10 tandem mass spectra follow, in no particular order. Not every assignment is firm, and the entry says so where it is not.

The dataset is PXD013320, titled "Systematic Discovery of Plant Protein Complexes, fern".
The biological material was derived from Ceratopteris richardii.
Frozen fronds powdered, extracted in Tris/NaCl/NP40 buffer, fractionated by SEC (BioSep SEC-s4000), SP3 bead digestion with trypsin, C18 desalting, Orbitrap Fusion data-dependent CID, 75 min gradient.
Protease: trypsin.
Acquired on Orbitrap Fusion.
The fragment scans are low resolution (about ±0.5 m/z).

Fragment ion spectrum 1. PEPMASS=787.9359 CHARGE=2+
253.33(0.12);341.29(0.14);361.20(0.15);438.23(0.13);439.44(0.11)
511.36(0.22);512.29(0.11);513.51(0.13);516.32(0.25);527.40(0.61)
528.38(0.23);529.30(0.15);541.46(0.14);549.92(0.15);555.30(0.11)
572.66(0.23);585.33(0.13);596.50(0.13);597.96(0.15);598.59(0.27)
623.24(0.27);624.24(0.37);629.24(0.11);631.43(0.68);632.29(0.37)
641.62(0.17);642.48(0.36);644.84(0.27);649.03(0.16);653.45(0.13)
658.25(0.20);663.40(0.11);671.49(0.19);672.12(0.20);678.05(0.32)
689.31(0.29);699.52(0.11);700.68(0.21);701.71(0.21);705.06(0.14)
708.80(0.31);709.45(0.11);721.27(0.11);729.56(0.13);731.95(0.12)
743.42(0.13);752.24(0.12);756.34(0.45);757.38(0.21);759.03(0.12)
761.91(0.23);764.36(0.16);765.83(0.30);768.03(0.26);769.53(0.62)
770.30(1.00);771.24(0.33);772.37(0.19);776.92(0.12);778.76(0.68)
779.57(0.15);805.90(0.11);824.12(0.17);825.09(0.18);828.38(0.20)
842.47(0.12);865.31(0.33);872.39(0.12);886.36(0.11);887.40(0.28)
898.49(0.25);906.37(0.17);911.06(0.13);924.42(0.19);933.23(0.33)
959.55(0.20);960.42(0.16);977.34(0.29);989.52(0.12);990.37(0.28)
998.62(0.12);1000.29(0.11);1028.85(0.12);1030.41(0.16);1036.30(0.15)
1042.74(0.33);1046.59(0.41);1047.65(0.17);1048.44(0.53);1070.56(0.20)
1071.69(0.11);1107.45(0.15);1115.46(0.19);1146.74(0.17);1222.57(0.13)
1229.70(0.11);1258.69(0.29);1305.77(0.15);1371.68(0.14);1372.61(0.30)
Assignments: b6-H2O 511.36 | y5 527.40 | y5 isotope 528.38 | y6 598.59 | b7-H2O 624.24 | b7 642.48 | y14++ 708.80 | y7 729.56 | prec-H2O++ 778.76 | b9-H2O 828.38 | y9 933.23 | b10-H2O 959.55 | b10 977.34 | y10 1046.59 | y10 isotope 1047.65 | b11 1048.44 | b13 1258.69 | b14 1371.68
Assignment: SALASVIM[Oxidation]GMAPILGK (0.99)
Modifications: oxidation on M8 | Intensity explained: 26% | Order not fixed by the main ion series: S1-A2, L3-V6, M8-G9, P12-I13, G15-K16

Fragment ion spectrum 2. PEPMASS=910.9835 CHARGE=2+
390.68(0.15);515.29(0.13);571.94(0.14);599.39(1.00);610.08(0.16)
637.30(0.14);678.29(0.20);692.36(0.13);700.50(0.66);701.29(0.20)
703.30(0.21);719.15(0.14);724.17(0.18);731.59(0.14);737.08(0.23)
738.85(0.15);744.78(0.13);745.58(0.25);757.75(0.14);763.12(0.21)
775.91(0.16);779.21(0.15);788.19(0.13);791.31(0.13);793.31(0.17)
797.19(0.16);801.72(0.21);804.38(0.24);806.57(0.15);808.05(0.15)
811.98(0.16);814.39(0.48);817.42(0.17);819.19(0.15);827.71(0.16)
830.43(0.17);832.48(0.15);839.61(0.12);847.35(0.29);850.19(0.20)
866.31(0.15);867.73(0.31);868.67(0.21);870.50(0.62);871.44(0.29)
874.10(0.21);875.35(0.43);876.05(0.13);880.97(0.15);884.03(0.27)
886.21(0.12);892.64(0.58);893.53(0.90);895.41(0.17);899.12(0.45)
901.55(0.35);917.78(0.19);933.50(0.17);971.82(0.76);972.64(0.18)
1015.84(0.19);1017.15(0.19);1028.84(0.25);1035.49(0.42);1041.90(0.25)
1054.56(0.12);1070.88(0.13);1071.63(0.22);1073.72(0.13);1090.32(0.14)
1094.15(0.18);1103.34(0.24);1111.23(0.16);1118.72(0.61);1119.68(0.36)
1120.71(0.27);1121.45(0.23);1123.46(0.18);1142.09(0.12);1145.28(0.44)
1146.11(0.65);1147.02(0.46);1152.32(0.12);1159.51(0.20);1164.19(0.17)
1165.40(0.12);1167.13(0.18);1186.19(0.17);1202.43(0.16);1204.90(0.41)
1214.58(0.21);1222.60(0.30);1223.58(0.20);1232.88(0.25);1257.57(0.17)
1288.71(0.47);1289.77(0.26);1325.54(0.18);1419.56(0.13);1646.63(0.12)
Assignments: b6-H2O 515.29 | y5 599.39 | y6 700.50 | b8 703.30 | b9-H2O 832.48 | y17++ 867.73 | y8 870.50 | y8 isotope 871.44 | b10-H2O 933.50 | y10 1118.72 | y10 isotope 1119.68 | b13 1222.60 | b13 isotope 1223.58 | y12 1288.71 | y12 isotope 1289.77
Assignment: SEGGAMGLFTGLTPTLLR (0.99)
Modifications: none | Intensity explained: 23% | Order not fixed by the main ion series: E2-M6, G7-L8, F9-T10, G11-L12, P14-R18

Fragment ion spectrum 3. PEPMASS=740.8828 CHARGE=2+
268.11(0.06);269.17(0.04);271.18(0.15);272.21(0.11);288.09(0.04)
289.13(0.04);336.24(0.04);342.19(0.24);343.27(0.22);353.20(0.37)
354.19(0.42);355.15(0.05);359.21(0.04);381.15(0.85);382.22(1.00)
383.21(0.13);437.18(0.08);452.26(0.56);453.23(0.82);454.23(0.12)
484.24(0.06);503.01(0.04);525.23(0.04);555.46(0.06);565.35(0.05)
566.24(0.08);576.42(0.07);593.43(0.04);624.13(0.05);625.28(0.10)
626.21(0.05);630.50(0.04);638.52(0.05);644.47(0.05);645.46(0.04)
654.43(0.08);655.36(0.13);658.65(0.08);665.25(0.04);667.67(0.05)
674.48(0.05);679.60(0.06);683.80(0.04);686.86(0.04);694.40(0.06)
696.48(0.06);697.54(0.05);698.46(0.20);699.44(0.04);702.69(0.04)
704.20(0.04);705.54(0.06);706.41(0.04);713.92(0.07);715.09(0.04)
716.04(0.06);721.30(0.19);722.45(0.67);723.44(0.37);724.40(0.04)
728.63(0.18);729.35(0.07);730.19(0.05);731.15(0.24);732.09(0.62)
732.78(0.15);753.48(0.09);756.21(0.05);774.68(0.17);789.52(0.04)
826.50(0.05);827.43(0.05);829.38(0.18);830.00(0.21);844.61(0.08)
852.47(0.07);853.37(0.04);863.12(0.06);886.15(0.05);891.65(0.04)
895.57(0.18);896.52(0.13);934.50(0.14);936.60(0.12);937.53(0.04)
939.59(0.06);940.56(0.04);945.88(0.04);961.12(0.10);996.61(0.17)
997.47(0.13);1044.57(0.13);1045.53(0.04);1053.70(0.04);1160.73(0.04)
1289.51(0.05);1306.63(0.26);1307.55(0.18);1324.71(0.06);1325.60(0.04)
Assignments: no assignments
Assignment: no peptide assigned

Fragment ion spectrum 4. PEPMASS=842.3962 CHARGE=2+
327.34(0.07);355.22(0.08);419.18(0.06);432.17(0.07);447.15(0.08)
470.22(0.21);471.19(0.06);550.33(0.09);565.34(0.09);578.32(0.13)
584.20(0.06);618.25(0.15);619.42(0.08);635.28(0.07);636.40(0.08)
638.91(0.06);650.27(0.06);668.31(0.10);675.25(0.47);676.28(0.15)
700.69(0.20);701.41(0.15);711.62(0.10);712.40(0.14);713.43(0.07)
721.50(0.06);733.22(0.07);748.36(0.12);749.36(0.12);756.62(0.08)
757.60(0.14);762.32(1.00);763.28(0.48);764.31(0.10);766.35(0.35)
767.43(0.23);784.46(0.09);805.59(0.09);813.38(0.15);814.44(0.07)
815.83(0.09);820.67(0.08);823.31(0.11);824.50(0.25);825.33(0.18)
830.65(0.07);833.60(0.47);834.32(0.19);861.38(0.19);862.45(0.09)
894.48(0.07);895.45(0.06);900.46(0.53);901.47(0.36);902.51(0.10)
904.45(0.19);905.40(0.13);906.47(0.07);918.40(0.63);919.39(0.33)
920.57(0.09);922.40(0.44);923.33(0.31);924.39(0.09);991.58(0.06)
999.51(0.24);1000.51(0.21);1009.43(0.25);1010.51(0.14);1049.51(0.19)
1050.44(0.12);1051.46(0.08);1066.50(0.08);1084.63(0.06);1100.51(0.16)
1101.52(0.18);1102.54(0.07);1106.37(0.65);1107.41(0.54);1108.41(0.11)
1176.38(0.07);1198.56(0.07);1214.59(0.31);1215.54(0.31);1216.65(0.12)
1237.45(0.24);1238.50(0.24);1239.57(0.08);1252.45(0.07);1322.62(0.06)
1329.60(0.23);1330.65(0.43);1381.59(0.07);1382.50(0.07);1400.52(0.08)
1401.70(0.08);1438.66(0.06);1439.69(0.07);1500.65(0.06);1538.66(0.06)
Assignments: a4 419.18 | y4 432.17 | b4 447.15 | a5 550.33 | b5 578.32 | y6 618.25 | b6 635.28 | y7 675.25 | y7 isotope 676.28 | y14++ 700.69 | b7-H2O or y15-H2O++ 748.36 | y8 762.32 | y8 isotope 763.28 | b7 766.35 | b7 isotope 767.43 | b8 823.31 | prec-H2O++ 833.60 | y9 861.38 | y9 isotope 862.45 | a9 894.48 | b9-H2O 904.45 | b9-H2O isotope 905.40 | y10 918.40 | y10 isotope 919.39 | b9 922.40 | b9 isotope 923.33 | b10-H2O 991.58 | b10 1009.43 | b10 isotope 1010.51 | y11 1049.51 | y11 isotope 1050.44 | b11 1066.50 | y12 1106.37 | y12 isotope 1107.41 | y13 1237.45 | b13 1252.45 | b14 1381.59 | y14 1400.52 | y14 isotope 1401.70 | b15 1438.66
Assignment: GLLYMGMGVSGGEEGAR (0.99)
Modifications: none | Intensity explained: 54% | Order not fixed by the main ion series: G1-L3, G12-E13, A16-R17

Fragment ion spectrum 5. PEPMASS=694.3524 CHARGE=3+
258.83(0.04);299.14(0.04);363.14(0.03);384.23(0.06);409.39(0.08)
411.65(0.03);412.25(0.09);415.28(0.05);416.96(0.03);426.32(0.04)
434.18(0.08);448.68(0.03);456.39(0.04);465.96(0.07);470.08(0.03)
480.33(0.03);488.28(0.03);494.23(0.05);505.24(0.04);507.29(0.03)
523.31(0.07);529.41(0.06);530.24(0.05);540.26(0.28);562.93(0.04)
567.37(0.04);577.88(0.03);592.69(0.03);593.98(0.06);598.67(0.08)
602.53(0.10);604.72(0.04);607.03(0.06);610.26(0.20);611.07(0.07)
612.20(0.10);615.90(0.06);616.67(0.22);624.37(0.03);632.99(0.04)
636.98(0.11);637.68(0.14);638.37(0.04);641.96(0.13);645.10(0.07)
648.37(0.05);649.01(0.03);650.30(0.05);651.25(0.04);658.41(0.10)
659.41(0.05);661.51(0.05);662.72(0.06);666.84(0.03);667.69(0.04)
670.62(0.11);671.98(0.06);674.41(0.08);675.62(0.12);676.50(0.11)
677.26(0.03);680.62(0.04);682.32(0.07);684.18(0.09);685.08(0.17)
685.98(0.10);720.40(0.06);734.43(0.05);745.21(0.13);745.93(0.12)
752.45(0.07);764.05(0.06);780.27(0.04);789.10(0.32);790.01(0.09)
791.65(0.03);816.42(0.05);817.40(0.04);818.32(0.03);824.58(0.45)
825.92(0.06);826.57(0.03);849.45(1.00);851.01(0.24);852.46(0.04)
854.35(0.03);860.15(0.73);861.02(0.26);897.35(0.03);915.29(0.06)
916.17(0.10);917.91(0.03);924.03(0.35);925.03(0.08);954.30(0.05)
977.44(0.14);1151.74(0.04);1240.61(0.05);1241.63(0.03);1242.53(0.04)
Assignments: b3 363.14 | b4 434.18 | y11++ 602.53 | y18+++ 616.67 | y12++ 637.68 | y6 720.40 | y14++ 745.21 | y15++ 789.10 | y16++ 824.58 | y17-H2O++ 851.01 | y17++ 860.15 | y18++ 924.03
Assignment: AYQAASNTAGTDLPPTHPIR (0.99)
Modifications: none | Intensity explained: 30% | Order not fixed by the main ion series: A1-Y2, N7-T8, G10-P14, P15-R20

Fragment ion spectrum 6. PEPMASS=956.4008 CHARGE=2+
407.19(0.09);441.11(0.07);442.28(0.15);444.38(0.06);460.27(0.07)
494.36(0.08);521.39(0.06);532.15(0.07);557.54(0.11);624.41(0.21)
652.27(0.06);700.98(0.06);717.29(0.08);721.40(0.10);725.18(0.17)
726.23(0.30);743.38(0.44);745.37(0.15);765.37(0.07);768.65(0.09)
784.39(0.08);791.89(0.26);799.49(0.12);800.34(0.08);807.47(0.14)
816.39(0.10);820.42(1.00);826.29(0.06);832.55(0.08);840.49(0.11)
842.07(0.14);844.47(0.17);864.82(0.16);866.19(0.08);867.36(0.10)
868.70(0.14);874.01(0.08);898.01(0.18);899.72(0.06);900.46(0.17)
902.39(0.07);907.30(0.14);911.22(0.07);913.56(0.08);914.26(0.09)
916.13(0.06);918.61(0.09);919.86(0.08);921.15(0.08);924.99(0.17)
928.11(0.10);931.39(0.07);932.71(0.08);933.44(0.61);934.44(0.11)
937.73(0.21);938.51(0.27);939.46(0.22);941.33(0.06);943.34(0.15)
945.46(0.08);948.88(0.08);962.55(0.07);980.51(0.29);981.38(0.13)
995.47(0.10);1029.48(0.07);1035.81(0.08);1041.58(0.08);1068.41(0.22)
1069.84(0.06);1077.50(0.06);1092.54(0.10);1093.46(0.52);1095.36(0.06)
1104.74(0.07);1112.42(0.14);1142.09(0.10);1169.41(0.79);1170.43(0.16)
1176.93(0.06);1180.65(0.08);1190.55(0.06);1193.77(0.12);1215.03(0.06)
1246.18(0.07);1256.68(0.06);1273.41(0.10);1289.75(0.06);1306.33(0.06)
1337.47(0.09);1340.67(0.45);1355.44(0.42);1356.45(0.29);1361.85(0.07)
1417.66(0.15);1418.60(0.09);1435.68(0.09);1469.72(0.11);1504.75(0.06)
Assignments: y6-H2O 717.29 | b6 743.38 | a7 816.39 | b7-H2O 826.29 | b7 844.47 | y7 866.19 | b8 931.39 | y8 981.38 | b9-NH3 1029.48 | y9 1068.41 | y10 1169.41 | y10 isotope 1170.43 | y11-H2O 1337.47 | y11 1355.44 | y11 isotope 1356.45 | b12-NH3 1417.66 | b12-NH3 isotope 1418.60
Assignment: DNLTLWTSDMQEQSDE (0.90)
Modifications: none | Intensity explained: 24% | Order not fixed by the main ion series: D1-L5, M10-E16

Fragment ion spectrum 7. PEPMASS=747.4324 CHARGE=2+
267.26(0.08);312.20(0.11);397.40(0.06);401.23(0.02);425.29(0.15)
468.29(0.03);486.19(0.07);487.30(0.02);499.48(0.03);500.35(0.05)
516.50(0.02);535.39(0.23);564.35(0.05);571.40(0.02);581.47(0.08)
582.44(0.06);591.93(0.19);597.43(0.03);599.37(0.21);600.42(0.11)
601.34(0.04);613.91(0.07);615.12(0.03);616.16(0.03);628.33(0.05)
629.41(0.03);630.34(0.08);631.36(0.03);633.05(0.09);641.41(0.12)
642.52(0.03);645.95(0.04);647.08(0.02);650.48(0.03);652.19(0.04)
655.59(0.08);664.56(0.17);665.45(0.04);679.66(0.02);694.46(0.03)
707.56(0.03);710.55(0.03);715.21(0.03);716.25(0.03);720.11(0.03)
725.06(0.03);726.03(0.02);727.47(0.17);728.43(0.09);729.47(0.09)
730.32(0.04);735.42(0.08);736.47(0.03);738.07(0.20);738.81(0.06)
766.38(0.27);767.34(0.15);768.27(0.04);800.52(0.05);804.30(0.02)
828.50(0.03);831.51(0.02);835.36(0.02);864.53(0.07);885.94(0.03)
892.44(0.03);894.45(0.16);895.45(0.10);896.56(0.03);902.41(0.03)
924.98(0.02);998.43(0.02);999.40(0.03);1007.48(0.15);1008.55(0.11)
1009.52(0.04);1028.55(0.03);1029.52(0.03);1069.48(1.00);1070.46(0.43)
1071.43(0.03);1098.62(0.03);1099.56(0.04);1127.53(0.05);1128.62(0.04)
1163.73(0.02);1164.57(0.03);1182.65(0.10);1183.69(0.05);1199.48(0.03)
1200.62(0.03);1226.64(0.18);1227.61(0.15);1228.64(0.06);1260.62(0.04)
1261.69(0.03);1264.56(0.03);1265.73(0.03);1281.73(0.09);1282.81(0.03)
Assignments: b3 312.20 | a4 397.40 | b4 425.29 | y11++ 535.39 | y12++ 591.93 | y6 630.34 | y6 isotope 631.36 | y13++ 641.41 | b7 694.46 | y8 800.52 | b9 864.53 | y11 1069.48 | y11 isotope 1070.46 | y12-H2O 1164.57 | y12 1182.65 | y12 isotope 1183.69 | b13 1260.62 | b13 isotope 1261.69 | y13 1281.73 | y13 isotope 1282.81
Assignment: IVVLPGDGIGPEISK (0.90)
Modifications: none | Intensity explained: 38% | Order not fixed by the main ion series: I1-V2, P5-D7, G8-I9, G10-I13, S14-K15

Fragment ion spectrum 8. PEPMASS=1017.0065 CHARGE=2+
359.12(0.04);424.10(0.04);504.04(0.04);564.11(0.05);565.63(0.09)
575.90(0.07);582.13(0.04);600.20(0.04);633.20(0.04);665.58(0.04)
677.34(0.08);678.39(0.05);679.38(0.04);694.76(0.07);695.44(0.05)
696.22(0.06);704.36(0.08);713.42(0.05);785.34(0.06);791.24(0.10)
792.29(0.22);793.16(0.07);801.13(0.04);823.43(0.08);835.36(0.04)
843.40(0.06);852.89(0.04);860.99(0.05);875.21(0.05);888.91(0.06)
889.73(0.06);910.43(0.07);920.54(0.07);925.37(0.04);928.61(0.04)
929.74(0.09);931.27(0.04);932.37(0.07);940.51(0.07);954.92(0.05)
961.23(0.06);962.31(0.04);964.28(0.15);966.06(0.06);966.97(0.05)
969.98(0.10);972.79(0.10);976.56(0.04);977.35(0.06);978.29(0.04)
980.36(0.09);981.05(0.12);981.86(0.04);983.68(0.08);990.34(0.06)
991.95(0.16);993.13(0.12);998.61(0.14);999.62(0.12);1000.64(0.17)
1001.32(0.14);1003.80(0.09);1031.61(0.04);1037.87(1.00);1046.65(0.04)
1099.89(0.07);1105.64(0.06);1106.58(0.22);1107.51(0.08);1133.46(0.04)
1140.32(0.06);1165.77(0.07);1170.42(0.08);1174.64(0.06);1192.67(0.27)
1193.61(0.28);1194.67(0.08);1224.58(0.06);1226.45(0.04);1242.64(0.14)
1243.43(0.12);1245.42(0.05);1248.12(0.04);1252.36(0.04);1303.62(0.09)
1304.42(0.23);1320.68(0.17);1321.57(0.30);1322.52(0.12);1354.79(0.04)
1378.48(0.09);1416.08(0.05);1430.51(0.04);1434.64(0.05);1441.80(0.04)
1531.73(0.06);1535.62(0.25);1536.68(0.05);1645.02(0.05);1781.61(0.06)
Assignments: b5 600.20 | b6-H2O 695.44 | y6 704.36 | b6 713.42 | y7 791.24 | b7-H2O 823.43 | b8-H2O 910.43 | b8 928.61 | b9-NH3 998.61 | y10-H2O 1000.64 | y11 1105.64 | y12-H2O 1174.64 | y12 1192.67 | b12-H2O 1224.58 | b12 1242.64 | y13-NH3 1303.62 | y13 1320.68 | b14-NH3 1441.80
Assignment: EQQITIQSSGGLSEADIEK (0.99)
Modifications: none | Intensity explained: 19% | Order not fixed by the main ion series: E1-T5, S9-L12, E14-K19

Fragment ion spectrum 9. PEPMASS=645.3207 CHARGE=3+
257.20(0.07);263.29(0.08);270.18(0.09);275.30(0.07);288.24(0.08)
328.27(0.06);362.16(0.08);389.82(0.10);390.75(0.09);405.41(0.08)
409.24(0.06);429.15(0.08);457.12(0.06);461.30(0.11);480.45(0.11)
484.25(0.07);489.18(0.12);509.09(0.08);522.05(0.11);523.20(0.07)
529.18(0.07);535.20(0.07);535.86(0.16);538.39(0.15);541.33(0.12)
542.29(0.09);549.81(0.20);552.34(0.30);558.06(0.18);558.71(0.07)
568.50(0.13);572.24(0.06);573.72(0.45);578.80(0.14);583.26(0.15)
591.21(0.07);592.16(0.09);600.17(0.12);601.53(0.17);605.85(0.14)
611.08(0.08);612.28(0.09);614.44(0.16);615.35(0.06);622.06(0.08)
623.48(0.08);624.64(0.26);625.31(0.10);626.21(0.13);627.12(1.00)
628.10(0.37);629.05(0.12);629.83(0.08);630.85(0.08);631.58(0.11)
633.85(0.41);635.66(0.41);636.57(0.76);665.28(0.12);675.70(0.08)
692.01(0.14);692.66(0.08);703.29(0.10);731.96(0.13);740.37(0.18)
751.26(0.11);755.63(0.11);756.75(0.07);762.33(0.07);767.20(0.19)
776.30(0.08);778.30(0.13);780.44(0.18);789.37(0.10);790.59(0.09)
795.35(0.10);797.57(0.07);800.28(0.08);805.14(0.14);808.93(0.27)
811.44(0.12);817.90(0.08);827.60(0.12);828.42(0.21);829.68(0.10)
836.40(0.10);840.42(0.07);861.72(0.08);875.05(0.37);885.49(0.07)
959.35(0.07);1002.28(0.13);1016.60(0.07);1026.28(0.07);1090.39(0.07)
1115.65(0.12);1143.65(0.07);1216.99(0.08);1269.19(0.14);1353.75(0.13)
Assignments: b10++ 522.05 | y11++ 558.71 | b11++ 578.80 | b12-H2O++ 626.21 | b12++ 635.66 | y6 665.28 | b13++ 692.01 | y7 778.30 | b15++ 808.93 | b8 or y16++ 875.05 | b12 1269.19
Assignment: GQMEAWDGPALLLFSNGK (0.90)
Modifications: none | Intensity explained: 15% | Order not fixed by the main ion series: G1-D7, G8-A10, F14-S15, N16-K18

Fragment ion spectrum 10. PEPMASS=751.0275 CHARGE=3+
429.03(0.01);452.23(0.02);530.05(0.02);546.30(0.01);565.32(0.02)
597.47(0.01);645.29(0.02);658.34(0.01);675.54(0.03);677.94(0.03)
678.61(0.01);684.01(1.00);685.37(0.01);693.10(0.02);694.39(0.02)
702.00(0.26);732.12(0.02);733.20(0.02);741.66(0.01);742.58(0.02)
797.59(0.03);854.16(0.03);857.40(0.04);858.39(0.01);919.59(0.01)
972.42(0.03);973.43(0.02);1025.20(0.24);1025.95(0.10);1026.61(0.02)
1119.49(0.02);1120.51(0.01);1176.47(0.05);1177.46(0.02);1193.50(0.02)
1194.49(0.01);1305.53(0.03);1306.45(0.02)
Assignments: b9++ 530.05 | y13++ 675.54 | y19+++ 684.01 | y14++ 732.12 | y15++ 797.59 | y16++ 854.16 | y19++ 1025.20 | y12-NH3 1176.47 | y12-NH3 isotope 1177.46 | y12 1193.50 | y12 isotope 1194.49
Assignment: AMPNMLMLRPADGNETAGAYK (0.90)
Modifications: none | Intensity explained: 65% | Order not fixed by the main ion series: A1-M2, P3-M5, P10-K21